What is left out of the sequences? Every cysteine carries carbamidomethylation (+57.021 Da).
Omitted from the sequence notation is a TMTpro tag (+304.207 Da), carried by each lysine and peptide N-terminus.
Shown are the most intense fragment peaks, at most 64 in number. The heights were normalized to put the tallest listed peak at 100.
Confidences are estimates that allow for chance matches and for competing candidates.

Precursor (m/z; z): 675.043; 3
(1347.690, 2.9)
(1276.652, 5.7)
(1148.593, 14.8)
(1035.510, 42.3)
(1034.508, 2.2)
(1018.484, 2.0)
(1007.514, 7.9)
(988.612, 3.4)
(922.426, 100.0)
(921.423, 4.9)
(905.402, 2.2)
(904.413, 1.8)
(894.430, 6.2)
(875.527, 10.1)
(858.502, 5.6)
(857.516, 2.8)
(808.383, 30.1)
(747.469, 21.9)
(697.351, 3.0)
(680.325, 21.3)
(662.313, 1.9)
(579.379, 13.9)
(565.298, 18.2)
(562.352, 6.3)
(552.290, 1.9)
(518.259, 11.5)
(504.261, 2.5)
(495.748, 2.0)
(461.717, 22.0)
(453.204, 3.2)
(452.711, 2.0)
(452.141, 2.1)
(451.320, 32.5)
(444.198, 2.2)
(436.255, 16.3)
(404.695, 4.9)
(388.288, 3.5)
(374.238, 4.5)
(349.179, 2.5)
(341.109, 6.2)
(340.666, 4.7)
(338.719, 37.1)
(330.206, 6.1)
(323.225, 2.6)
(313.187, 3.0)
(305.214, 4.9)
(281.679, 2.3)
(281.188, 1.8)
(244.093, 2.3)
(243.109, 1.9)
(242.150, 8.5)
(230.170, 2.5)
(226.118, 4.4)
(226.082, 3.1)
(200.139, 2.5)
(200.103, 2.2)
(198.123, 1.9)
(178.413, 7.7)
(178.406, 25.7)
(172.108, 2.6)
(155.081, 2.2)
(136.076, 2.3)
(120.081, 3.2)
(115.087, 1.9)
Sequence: MEDQNIIQAPQK [99%]
PTMs: only the fixed ones
Calculated mass: 2022.1065 Da
Bonds covered: 11 of 11
Order taken from the database: none
Interpreted peaks: internal-QA-CO = 172.108; internal-PQ-CO = 198.123; internal-QA = 200.103; internal-PQ = 226.118; internal-IQ = 242.150; internal-QN = 243.109; internal-DQ = 244.093; y2-NH3++ = 281.679; whole tag = 305.214; internal-IQA = 313.187; y3-NH3++ = 330.206; y3++ = 338.719; y4++ = 374.238; b1 = 436.255; y1 = 451.320; y2-NH3 = 562.352; b2 = 565.298; y2 = 579.379; b3-H2O = 662.313; b3 = 680.325; y4 = 747.469; b4 = 808.383; y5-NH3 = 858.502; y5 = 875.527; a5 = 894.430; b5-H2O = 904.413; b5-NH3 = 905.402; b5 = 922.426; y6 = 988.612; a6 = 1007.514; b6-NH3 = 1018.484; b6 = 1035.510; b7 = 1148.593; b8 = 1276.652; b9 = 1347.690

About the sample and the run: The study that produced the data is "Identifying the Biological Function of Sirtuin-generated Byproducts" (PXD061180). Sample from Homo sapiens. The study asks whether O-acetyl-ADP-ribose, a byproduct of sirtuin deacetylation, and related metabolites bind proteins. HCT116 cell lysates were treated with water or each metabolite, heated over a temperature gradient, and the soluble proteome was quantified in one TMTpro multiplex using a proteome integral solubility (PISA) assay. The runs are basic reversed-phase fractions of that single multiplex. Experimental condition: strain: HCT116; material: cell lysate; extract: soluble fraction after 48-58 °C heat gradient; multiplexed treatments: water control, O-acetyl-ADP-ribose, ADP-ribose, nicotinamide, NAD, AMP (1 mM each). For digestion, trypsin was used. Peptides were fragmented with HCD and the spectra were recorded on Orbitrap Fusion Lumos.